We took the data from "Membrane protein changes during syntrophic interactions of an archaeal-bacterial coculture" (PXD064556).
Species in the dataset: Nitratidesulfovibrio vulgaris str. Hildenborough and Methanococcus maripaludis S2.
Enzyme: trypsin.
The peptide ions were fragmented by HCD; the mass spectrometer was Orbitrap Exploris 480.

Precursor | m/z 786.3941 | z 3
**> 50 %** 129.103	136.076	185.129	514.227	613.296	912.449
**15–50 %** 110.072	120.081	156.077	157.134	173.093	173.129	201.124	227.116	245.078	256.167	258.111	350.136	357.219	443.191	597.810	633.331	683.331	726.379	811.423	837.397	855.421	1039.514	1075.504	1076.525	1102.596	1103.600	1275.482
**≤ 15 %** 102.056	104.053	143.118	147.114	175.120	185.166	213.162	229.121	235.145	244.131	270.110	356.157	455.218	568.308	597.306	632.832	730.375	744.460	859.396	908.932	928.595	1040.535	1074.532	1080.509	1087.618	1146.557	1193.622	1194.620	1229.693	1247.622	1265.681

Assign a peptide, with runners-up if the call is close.
1. LAATPEDLLDATAYGELVASEAH | 99%

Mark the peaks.
102.056 [E immonium] | 110.072 [H immonium] | 136.076 [Y immonium] | 156.077 [y1+] | 157.134 [a2+] | 173.093 [int(AT)] | 185.129 [b2+] | 185.166 [int(LV-CO)] | 201.124 [int(DL-CO)] | 213.162 [int(LV)] | 227.116 [y2+] | 229.121 [int(DL)] | 244.131 [int(AAT)] | 245.078 [int(ED)] | 256.167 [b3+] | 350.136 [int(YGE)] | 356.157 [y3+] | 357.219 [b4+] | 443.191 [y4+] | 455.218 [int(PEDL)] | 514.227 [y5+] | 613.296 [y6+] | 683.331 [int(PEDLLD)] | 726.379 [y7+] | 811.423 [b8+] | 855.421 [y8+] | 912.449 [y9+] | 1075.504 [y10+] | 1146.557 [y11+]

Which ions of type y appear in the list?
y1, y2, y3, y4, y5, y6, y7, y8, y9, y10 and y11.